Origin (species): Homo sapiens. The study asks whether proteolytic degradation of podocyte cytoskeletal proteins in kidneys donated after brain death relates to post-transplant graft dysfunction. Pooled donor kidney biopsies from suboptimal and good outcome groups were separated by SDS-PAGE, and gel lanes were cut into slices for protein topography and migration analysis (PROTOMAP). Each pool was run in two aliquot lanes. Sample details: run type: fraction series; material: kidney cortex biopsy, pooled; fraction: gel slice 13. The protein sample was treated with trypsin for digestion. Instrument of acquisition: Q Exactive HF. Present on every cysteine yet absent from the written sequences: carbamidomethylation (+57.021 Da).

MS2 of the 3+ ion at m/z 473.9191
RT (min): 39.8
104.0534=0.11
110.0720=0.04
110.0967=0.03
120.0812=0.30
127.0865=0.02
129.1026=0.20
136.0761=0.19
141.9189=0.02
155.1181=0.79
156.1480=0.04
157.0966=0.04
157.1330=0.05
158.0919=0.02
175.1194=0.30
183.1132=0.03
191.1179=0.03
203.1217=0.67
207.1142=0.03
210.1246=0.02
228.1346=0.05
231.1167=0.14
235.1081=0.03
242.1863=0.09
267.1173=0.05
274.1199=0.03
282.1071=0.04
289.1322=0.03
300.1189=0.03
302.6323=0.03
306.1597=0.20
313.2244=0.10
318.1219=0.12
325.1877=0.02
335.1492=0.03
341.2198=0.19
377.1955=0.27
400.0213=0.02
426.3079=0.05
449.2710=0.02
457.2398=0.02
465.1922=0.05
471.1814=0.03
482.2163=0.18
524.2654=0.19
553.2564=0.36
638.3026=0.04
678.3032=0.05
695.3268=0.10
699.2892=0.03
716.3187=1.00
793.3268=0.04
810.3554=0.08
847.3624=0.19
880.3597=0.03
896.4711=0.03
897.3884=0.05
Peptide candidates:
- LKAIPSDGNFAMR	confident, 99%
Mods: none
Calculated mass: 1418.7340 Da
Precursor mass error: +1.0 ppm
Explained peaks:
104.0534,Imm-M
120.0812,Imm-F
158.0919,y1-NH3
175.1194,y1
242.1863,b2
282.1071,int(PSD-H2O)
289.1322,y2-NH3
300.1189,int(PSD)
306.1597,y2
313.2244,b3
377.1955,y3
426.3079,b4
471.1814,int(PSDGN)
524.2654,y4
638.3026,y5
678.3032,y6-NH3
695.3268,y6
793.3268,y7-NH3
810.3554,y7
880.3597,y8-NH3
897.3884,y8
Probable second peptide in the scan: VMYAFCR, charge 2, m/z 473.72; its peaks: b2 231.1167, y2 335.1492, y3 482.2163, y4 553.2564, y5 716.3187, y6 847.3624